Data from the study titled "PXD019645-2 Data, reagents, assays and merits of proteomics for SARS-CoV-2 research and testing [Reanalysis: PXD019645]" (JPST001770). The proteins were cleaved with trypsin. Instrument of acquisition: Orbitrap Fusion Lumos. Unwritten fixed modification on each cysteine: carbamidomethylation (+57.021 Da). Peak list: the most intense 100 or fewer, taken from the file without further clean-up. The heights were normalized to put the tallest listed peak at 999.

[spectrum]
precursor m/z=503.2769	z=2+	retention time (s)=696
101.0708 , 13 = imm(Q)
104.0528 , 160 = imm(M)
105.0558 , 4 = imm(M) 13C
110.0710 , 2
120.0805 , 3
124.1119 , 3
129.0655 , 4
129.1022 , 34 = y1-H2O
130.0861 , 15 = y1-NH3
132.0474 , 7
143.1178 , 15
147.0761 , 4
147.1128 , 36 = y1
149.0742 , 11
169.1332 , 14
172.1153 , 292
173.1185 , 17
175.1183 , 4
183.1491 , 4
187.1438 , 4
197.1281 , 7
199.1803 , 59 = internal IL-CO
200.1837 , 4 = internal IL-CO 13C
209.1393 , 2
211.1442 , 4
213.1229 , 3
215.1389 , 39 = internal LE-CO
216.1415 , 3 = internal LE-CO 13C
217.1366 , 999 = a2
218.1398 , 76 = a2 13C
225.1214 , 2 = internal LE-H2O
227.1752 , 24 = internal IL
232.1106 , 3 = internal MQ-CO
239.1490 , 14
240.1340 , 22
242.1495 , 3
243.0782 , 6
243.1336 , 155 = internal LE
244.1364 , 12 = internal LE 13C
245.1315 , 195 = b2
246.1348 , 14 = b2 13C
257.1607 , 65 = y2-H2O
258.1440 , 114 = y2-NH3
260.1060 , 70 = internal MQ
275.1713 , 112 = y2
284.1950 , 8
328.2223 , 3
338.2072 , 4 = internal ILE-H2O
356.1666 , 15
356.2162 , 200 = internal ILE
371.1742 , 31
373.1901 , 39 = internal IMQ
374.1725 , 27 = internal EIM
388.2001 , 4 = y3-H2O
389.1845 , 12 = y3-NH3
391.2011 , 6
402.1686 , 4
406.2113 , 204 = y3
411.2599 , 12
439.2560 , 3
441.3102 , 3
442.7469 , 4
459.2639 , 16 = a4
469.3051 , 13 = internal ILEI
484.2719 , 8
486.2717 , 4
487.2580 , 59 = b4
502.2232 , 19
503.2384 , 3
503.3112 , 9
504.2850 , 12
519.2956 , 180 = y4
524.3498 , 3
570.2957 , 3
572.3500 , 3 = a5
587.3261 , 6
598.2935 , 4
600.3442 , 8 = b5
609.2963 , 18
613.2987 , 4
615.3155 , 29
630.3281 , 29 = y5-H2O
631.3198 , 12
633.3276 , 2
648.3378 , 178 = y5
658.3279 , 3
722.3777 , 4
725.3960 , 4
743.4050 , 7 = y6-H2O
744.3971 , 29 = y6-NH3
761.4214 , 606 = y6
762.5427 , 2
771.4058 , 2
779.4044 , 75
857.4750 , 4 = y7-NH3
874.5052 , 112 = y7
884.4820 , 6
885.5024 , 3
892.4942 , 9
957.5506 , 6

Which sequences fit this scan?
MILEIMQK - high